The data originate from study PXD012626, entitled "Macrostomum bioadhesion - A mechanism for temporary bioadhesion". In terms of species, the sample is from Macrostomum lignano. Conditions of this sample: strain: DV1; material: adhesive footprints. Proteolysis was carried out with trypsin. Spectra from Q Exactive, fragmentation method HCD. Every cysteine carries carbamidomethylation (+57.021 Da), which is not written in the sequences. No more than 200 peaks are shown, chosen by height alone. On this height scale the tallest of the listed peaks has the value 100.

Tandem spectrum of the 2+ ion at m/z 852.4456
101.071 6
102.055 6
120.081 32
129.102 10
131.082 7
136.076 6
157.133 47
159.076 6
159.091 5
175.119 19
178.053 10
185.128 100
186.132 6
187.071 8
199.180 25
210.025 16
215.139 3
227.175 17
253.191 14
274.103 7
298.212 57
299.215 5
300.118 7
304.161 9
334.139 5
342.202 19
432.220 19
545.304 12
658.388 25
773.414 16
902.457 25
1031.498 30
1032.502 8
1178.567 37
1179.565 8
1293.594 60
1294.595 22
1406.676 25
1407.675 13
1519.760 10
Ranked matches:
1. ALLLDFEEDLLQER (prob. 0.99)
Modifications: none; Precursor error: -0.7 ppm; Explained intensity: 86%; Precursor neutral mass: 1702.877 Da
Marked peaks: Imm-Q 101.071, Imm-E 102.055, Imm-F 120.081, a2 157.133, y1 175.119, b2 185.128, b2 13C 186.132, int(LL-CO) 199.180, int(LL) 227.175, b3 298.212, b3 13C 299.215, y2 304.161, int(LLD) 342.202, y3 432.220, y4 545.304, y5 658.388, y6 773.414, y7 902.457, y8 1031.498, y8 13C 1032.502, y9 1178.567, y9 13C 1179.565, y10 1293.594, y10 13C 1294.595, y11 1406.676, y11 13C 1407.675, y12 1519.760